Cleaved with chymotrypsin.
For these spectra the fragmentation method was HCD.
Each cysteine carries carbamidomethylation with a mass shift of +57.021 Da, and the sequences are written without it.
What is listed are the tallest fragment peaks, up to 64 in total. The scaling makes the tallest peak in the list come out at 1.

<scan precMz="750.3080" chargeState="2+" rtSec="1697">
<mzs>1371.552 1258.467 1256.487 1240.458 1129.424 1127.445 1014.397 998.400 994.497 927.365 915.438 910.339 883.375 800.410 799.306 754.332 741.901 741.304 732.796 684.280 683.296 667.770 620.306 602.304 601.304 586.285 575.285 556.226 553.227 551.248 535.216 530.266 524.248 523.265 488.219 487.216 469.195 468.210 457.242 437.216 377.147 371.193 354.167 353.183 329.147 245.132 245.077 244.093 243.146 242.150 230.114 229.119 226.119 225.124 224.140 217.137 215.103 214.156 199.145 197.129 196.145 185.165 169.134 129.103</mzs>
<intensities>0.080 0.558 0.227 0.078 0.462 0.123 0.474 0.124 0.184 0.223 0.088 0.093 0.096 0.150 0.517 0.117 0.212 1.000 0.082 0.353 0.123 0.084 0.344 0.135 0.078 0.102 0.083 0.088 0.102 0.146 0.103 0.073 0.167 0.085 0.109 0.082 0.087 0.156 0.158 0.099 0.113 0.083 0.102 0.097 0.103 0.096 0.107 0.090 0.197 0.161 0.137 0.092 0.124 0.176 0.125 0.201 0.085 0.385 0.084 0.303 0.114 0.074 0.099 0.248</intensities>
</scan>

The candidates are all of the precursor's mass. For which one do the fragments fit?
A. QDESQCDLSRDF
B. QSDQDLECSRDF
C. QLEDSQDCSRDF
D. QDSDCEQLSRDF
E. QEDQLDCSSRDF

C - QLEDSQDCSRDF. b and y ion matches: 5 for A, 5 for B, 12 for C, 5 for D and 4 for E.

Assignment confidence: confident, 99%
Identified fragments: 741.304 parent-H2O 2+, 1258.467 y10, 799.306 y6, 1014.397 y8, 1129.424 y9, 214.156 a2, 684.280 y5, 927.365 y7, 225.124 b2-NH3, 524.248 y4, 242.150 b2, 468.210 b4-H2O, 224.140 b2-H2O, 683.296 b6-H2O, 245.077 int. ED, 354.167 b3-NH3, 437.216 y3, 353.183 b3-H2O, 910.339 y7-NH3, 244.093 int. QD, 556.226 b5-NH3, 469.195 b4-NH3, 667.770 b11 2+, 371.193 b3, 1371.552 y11, 1240.458 y10-H2O